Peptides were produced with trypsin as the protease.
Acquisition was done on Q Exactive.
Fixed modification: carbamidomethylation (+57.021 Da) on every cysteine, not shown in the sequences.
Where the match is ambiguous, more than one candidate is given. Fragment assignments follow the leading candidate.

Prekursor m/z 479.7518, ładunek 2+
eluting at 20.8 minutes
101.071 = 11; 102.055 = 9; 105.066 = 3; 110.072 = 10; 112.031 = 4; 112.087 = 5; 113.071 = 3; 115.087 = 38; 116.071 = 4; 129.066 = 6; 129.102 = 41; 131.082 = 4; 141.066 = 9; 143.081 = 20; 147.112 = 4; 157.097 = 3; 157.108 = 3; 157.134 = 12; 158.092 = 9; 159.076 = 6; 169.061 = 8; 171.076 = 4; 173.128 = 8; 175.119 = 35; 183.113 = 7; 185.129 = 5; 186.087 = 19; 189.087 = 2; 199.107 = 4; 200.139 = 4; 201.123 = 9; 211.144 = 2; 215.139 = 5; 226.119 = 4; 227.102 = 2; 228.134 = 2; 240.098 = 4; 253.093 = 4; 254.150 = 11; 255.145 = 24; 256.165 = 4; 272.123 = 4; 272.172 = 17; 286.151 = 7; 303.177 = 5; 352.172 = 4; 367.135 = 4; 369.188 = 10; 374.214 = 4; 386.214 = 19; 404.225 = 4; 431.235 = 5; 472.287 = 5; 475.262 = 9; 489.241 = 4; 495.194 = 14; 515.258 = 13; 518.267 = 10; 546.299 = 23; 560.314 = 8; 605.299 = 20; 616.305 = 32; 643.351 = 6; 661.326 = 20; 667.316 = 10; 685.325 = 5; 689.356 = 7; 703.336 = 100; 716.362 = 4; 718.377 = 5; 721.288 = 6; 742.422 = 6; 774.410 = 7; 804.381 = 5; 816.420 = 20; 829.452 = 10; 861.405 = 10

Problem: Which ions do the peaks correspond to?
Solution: {"102.06": "imm(E)", "112.09": "imm(R-NH3)", "115.09": "a2", "143.08": "b2", "157.11": "y1-H2O", "157.13": "int AI-CO", "158.09": "y1-NH3", "171.08": "int ST-H2O", "173.13": "int IS-CO", "175.12": "y1", "183.11": "int IS-H2O", "185.13": "int AI", "189.09": "int ST", "201.12": "int IS", "255.15": "y2-NH3", "256.17": "b3", "272.17": "y2", "352.17": "y6++", "369.19": "y3-NH3", "386.21": "y3", "515.26": "y4", "616.31": "y5", "685.33": "y6-H2O", "703.34": "y6", "816.42": "y7"}

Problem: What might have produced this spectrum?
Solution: AAISTENPR (confidence 99%)

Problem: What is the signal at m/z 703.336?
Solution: m/z 703.336 is due to y6, that is, the last 6 residues (STENPR), charge 1+.

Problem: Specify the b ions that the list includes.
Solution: b2 and b3.

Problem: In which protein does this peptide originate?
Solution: UPF0182 protein Synpcc7942_1783 (Synpcc7942_1783, Q31MA6), residues 536 to 544.

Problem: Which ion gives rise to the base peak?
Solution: The identity of the m/z 703.336 peak is y6: the last 6 residues (STENPR), charge 1+.